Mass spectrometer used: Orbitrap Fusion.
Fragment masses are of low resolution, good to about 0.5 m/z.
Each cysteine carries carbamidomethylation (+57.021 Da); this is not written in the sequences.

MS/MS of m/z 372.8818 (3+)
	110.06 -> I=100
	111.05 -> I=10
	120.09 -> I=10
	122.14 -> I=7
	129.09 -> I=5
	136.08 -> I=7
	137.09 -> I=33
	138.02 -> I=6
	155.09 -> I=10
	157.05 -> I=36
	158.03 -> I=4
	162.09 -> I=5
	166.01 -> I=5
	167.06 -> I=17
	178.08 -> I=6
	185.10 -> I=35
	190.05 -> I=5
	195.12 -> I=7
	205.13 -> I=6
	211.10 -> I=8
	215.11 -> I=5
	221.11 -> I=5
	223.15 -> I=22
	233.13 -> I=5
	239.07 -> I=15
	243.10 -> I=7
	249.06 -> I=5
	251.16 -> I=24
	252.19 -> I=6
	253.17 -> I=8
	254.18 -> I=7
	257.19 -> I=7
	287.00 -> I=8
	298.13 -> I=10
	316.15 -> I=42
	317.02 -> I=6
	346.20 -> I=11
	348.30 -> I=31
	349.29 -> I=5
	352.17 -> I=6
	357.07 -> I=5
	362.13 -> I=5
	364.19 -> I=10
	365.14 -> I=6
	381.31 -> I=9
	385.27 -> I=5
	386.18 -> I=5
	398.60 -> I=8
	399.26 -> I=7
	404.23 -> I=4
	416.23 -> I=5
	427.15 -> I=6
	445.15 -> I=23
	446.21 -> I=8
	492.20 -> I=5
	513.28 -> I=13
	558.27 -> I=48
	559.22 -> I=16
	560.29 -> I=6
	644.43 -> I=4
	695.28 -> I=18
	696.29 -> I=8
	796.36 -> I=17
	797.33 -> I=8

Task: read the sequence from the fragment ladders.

At charge 3+, a precursor m/z of 372.8818 gives a neutral mass of 1115.624 Da.

y series | from C-terminus | start H2O + H+ (19.018):
y ion 185.10: +166.08 = a gap (residues unknown)
y ion 316.15: +131.05 = M
y ion 445.15: +129.00 = E
y ion 558.27: +113.12 = L/I
y ion 695.28: +137.01 = H
y ion 796.36: +101.08 = T
End of the y ladder to MH+: 320.27 = possibly C(+57.02) + C(+57.02)

Sequence with mass gaps: {320.27}THLEM{166.08}. Read L as L or I.

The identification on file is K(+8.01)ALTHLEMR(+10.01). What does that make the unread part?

320.27: K(+8.01)AL, 320.230 by calculation
166.08: R(+10.01), 166.109 by calculation
Its calculated mass is 1115.624 Da, and the precursor gives 1115.624.

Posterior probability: 99%
Peak assignments:
110.06  Imm-H
167.06  y1-H2O
185.10  y1
223.15  y3(2+)
298.13  y2-H2O
316.15  y2
348.30  y5(2+)
404.23  b4-H2O
427.15  y3-H2O
445.15  y3
558.27  y4
695.28  y5
696.29  y5 13C
796.36  y6
797.33  y6 13C